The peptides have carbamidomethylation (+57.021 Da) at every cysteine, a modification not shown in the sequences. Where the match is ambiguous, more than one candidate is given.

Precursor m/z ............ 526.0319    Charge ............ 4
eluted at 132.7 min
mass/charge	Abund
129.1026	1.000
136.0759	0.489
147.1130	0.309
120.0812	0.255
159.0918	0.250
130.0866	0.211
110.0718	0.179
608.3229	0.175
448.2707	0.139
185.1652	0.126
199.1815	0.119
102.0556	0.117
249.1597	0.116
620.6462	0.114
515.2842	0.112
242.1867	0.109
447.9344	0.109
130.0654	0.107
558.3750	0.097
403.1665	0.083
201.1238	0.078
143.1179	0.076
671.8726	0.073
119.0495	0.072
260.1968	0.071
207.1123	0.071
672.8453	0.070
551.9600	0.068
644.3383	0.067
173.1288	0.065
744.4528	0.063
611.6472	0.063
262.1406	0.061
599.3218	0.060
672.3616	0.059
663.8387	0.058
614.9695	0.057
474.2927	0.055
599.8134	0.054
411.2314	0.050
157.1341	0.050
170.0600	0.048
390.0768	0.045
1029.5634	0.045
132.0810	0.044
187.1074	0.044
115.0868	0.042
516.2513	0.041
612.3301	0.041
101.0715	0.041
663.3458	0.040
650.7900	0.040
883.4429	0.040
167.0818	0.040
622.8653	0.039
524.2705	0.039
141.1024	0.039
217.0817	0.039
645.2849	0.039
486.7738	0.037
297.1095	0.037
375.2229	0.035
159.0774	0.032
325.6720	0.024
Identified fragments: 102.0556 = imm E, 129.1026 = y1-H2O, 130.0866 = y1-NH3, 147.1130 = y1, 159.0918 = imm W, 242.1867 = b2, 249.1597 = b5(2+), 260.1968 = y2, 403.1665 = int. PGTM[+15.9949], 486.7738 = y8(2+), 515.2842 = y9(2+), 516.2513 = int. PGTM[+15.9949]I, 558.3750 = y5, 599.8134 = y10-NH3(2+), 608.3229 = y10(2+), 620.6462 = y16(3+), 644.3383 = b6, 663.3458 = y17(3+), 663.8387 = y11-H2O(2+), 672.8453 = y11(2+), 744.4528 = y6, 1029.5634 = y9
Top candidate: LKPGTM[+15.9949]IEWGNNWARAIK
Match probability: 99%
Modified residues: oxidation on M6; Chemical formula: C95H149N27O25S; Monoisotopic mass: 2100.0939 Da; Share of listed intensity explained: 50%; Cleavages seen: 12 of 17; From protein: Protein NipSnap homolog 1 (NIPSNAP1, Q9BPW8); Residues: 192-209; Organism: Homo sapiens

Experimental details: The sample was sourced from Homo sapiens. Experimental condition: method: Q Exactive, LC-MS/MS. Proteins were subjected to digestion with trypsin. Spectra were acquired by HCD fragmentation.